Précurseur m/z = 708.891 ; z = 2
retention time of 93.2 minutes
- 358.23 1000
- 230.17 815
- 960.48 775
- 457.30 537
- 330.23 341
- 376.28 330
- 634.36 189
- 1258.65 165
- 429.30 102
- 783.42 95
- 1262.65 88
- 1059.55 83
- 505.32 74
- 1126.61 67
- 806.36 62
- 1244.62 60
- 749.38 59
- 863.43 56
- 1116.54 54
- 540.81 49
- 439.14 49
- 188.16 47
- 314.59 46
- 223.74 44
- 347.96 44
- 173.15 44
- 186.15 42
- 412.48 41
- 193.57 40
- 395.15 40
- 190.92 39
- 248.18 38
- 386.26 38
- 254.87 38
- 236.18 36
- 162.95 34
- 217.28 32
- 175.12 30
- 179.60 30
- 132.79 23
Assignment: [+229.1629]-QVPNDEEK[+229.1629]
Probability correct: 99%
Mods: a TMT 6/10/11-plex tag on the N-terminus and a TMT 6/10/11-plex tag on K8
Monoisotopic mass: 1415.7662 Da
Intensity explained: 77%
Bond coverage: 7 of 7
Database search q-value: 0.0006
From protein: Lysophosphatidylcholine acyltransferase 2 (LPCAT2, Q7L5N7)
Position in protein: 289-296
Residues the ladder does not order: none
Assigned peaks: cleaved tag 230.17 | a1 330.23 | b1 358.23 | y1 376.28 | a2 429.30 | b2 457.30 | y2 505.32 | y3 634.36 | y4 749.38 | b5 783.42 | y5 863.43 | y6 960.48 | y7 1059.55

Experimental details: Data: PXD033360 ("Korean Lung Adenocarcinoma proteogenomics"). The biological material was derived from Homo sapiens. Conditions of this sample: material: lung tissue; clinical group: never-smoker lung adenocarcinoma without EGFR or ALK alteration; extract: tryptic peptides, high-pH reversed-phase fraction, global proteome; fraction: 16. Proteolysis: trypsin. The measurements used Q Exactive as the mass spectrometer and HCD for fragmentation.